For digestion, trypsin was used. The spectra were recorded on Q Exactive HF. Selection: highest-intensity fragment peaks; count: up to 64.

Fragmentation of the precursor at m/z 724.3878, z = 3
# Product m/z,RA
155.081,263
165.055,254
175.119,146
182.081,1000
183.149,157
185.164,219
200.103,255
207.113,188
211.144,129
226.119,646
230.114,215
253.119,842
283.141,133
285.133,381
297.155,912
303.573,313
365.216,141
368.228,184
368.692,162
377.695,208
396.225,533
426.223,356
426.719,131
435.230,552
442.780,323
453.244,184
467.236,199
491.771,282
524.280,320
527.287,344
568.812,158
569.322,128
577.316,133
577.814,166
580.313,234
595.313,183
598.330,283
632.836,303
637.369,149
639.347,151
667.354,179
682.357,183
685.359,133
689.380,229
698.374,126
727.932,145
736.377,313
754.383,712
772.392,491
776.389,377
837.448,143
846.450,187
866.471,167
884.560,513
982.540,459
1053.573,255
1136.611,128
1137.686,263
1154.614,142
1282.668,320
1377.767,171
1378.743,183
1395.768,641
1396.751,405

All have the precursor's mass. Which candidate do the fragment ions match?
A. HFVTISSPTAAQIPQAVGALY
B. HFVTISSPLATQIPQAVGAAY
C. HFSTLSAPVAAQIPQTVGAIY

HFVTISSPLATQIPQAVGAAY, listed as B. Tally of matched b and y ions: 6 for A, 18 for B and 2 for C.

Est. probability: 0.99
Interpreted peaks: 182.081: y1 | 183.149: internal PL-CO | 200.103: internal QA | 211.144: internal PL | 226.119: internal PQ | 230.114: internal TQ | 253.119: y2 | 285.133: b2 | 297.155: internal PQA | 377.695: b7-H2O^2 | 396.225: internal PQAV | 426.223: b8-H2O^2 | 435.230: b8^2 | 453.244: internal PQAVG | 467.236: b4-H2O | 491.771: b9^2 | 524.280: internal PQAVGA | 527.287: b10^2 | 568.812: b11-H2O^2 | 577.814: b11^2 | 580.313: b5-H2O | 598.330: b5 | 632.836: b12-H2O^2 | 667.354: b6-H2O | 685.359: b6 | 689.380: b13-H2O^2 | 698.374: b13^2 | 754.383: b7-H2O | 772.392: b7 | 776.389: y8 | 837.448: b16-H2O^2 | 846.450: b16^2 | 982.540: b9 | 1053.573: b10 | 1136.611: b11-H2O | 1154.614: b11 | 1282.668: b12 | 1377.767: b13-H2O | 1378.743: b13-NH3 | 1395.768: b13